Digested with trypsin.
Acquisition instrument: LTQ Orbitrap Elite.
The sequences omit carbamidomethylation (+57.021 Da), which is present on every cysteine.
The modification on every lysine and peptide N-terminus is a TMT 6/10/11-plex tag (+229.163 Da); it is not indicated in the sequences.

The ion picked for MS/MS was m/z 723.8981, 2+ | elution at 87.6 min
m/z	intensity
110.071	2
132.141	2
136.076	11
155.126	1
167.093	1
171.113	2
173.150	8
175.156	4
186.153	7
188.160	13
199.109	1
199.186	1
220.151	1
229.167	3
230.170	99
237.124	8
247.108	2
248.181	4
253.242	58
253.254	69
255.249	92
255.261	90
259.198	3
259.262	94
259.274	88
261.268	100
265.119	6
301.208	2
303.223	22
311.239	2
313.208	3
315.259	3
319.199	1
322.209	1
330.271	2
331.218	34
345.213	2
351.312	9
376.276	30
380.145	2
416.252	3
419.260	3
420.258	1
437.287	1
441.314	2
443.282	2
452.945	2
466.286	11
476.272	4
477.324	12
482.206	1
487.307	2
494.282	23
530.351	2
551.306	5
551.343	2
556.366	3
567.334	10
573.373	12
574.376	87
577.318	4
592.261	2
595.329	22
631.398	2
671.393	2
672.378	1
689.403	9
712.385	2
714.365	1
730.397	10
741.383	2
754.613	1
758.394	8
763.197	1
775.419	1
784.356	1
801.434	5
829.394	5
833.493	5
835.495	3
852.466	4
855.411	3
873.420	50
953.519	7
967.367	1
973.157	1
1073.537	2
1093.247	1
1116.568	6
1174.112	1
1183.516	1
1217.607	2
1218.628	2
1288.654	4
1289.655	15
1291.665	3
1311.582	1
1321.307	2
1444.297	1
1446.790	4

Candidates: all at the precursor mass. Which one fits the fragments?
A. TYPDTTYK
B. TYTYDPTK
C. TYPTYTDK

Which one? B, TYTYDPTK.

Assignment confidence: firm
Fragment ions:
mz,ion
230.170,tag ion
574.376,y3
873.420,b5
331.218,b1
376.276,y1
494.282,b2
303.223,a1
595.329,b3
477.324,y2
136.076,Y immonium
466.286,a2
730.397,a4
567.334,a3
689.403,y4
758.394,b4
953.519,y6
1116.568,y7
1446.790,precursor
577.318,b3-H2O
852.466,y5
476.272,b2-H2O
855.411,b5-H2O
556.366,y3-H2O
380.145,int(TYD)
671.393,y4-H2O
672.378,y4-NH3